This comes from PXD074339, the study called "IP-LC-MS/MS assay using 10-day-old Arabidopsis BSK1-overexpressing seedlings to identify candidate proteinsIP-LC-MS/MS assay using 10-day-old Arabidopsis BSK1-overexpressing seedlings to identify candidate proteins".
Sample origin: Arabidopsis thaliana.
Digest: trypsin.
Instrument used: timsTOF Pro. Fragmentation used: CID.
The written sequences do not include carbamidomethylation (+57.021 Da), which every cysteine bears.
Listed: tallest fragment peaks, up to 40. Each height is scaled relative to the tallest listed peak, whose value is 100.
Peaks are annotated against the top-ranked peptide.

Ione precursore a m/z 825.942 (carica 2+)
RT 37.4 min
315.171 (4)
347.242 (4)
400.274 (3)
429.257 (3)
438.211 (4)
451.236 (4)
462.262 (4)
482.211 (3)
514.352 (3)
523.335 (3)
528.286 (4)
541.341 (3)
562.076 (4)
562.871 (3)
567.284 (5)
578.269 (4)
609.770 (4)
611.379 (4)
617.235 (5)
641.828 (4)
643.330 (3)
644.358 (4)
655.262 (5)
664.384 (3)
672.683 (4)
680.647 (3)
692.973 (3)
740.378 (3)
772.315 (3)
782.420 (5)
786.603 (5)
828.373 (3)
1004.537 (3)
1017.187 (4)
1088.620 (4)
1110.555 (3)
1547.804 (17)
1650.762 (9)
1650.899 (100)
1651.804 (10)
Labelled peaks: {"y10": 1110.555, "b3": 315.171, "b5": 541.341}
Putative peptide: KGEILSSPVSDSLYR
Est. probability: 60%
Precursor neutral mass: 1649.869 Da